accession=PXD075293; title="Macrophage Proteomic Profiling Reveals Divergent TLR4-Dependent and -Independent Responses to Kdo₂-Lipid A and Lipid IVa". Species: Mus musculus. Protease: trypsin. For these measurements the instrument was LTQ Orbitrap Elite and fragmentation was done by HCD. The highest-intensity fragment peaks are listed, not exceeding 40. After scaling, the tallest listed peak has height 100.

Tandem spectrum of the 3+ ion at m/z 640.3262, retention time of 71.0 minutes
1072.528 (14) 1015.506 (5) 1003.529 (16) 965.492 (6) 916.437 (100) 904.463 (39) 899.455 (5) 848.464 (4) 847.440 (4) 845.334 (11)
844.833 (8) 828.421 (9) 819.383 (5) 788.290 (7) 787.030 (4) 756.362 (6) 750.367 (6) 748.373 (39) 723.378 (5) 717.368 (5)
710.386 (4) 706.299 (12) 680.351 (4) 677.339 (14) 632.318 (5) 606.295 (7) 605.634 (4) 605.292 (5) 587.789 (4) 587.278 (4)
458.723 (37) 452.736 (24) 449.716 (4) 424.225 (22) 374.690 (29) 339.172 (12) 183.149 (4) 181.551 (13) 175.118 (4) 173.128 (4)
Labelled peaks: 175.12 [y_1] | 706.30 [y_6] | 819.38 [y_7] | 916.44 [y_8] | 458.72 [y_8(2+)] | 1015.51 [y_9] | 1072.53 [y_10] | 606.30 [b_6] | 677.34 [b_7] | 339.17 [b_7(2+)] | 748.37 [b_8] | 374.69 [b_8(2+)] | 847.44 [b_9] | 424.23 [b_9(2+)] | 904.46 [b_10] | 452.74 [b_10(2+)] | 1003.53 [b_11] | 449.72 [y_8-H2O(2+)]
Interpretation: H[Carbamidomethyl]VSPAGAAVGVPLSEDEAR
Reliability: doubtful, 35%
Other possibilities: [Carbamidomethyl]-HVSPAGAAVGVPLSEDEAR, doubtful, 30%